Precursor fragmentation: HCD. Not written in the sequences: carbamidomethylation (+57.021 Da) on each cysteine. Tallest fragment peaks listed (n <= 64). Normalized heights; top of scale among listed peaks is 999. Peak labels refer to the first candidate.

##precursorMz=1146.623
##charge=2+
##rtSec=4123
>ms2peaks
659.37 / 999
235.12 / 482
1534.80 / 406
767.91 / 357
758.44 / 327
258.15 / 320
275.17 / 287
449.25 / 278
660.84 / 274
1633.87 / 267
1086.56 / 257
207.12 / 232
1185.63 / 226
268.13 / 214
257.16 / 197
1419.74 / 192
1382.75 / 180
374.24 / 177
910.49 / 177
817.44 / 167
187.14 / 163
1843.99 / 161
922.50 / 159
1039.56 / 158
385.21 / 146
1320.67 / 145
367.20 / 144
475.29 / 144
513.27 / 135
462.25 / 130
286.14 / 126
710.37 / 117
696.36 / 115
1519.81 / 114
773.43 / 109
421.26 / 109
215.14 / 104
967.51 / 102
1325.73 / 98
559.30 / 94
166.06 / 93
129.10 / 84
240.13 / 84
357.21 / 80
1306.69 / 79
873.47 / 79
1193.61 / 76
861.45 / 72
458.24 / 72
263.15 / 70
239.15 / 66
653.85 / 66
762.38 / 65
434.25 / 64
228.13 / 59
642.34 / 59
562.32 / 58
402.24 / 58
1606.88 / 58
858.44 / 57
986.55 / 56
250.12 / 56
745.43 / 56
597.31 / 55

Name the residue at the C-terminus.
Lysine, K.

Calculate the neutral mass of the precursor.
It comes to 2291.231 Da, via (m/z − 1.00728) × 2.

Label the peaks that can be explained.
275.17 y2+ +QK | 374.24 y3+ +V | 475.29 y4+ +T | 562.32 y5+ +S | 659.37 y6+ +P | 758.44 y7+ +V | 873.47 y8+ +D | 986.55 y9+ +L | 1325.73 y12+ +PEI | 1382.75 y13+ +G | 1519.81 y14+ +H | 1843.99 y17+ +PNL | 922.50 y17++ | 1039.56 y19++ +PH | 215.14 b2+ +TL | 449.25 b4+ +PH | 773.43 b7+ +PNL | 910.49 b8+ +H | 967.51 b9+ +G | 1193.61 b11+ +PE | 597.31 b11++ | 1306.69 b12+ +I | 653.85 b12++ | 1534.80 b14+ +LD | 767.91 b14++ | 1633.87 b15+ +V | 817.44 b15++ | 129.10 y1-H2O+ | 257.16 y2-H2O+ | 258.15 y2-NH3+ | 357.21 y3-NH3+ | 187.14 a2+ | 421.26 a4+ | 745.43 a7+ | 207.12 internal PH-CO | 228.13 internal NL | 235.12 internal PH | 268.13 internal PST-H2O | 286.14 internal PST | 385.21 internal VPST | 462.25 internal HPNL | 513.27 internal PSTVQ | 559.30 internal PHPNL | 696.36 internal PHPNLH

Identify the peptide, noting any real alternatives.
TLPHPNLHGPEILDVPSTVQK
Probability: 99%

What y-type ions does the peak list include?
y2, y3, y4, y5, y6, y7, y8, y9, y12, y13, y14, y17 and y19.